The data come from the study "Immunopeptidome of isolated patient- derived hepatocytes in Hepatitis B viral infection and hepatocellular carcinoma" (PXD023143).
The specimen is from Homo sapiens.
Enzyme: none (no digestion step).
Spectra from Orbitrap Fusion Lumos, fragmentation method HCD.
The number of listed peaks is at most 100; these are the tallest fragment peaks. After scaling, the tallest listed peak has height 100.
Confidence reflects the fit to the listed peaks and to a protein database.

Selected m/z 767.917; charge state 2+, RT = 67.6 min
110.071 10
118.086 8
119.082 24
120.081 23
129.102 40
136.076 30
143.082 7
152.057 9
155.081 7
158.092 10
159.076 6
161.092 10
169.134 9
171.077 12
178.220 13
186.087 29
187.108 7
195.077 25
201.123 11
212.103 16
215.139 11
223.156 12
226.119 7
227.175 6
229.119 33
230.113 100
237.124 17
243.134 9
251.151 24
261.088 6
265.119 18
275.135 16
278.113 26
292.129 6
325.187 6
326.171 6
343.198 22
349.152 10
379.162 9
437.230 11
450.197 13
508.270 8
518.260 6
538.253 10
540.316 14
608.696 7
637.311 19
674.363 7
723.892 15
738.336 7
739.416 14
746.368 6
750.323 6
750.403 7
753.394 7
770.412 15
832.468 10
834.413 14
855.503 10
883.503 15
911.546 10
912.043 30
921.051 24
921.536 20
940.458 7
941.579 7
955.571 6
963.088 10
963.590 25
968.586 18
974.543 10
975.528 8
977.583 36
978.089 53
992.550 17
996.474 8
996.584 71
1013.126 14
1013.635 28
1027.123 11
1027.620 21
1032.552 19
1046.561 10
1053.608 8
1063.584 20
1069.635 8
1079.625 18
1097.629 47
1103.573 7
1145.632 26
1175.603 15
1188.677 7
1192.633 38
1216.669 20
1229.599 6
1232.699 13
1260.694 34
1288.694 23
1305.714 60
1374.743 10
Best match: TQLEAARLLTYNAA
Match probability: 99%
PTMs: none
Formula: C67H111N19O22
Calculated monoisotopic mass: 1533.8151 Da
Bond coverage: 10 of 13
From protein: Short/branched chain specific acyl-CoA dehydrogenase, mitochondrial (ACADSB, P45954)
Residues: 341-354
Taxon: Homo sapiens
Residues the ladder does not order: T1-Q2, A6-R7
Fragment ions:
b2+: 230.113
b9+: 996.584
y12+: 1305.714
b10+: 1097.629
y11+: 1192.633
b11+: 1260.694
imm. Y: 136.076
y12-NH3+: 1288.694
b3+: 343.198
y10+: 1063.584
b10-H2O+: 1079.625
a9+: 968.586
y9+: 992.550
y3+: 275.135
b2-H2O+: 212.103
b8+: 883.503
b7+: 770.412
y11-NH3+: 1175.603
b10-H2O++: 540.316
a11+: 1232.699
TYNA internal: 450.197
y9-H2O+: 974.543
YNA internal: 349.152
y2+: 161.092
a8+: 855.503
b12+: 1374.743
y10-NH3+: 1046.561
TYN internal: 379.162
y9-NH3+: 975.528
a10+: 1069.635
y2-H2O+: 143.082
b7-NH3+: 753.394
b3-H2O+: 325.187
b3-NH3+: 326.171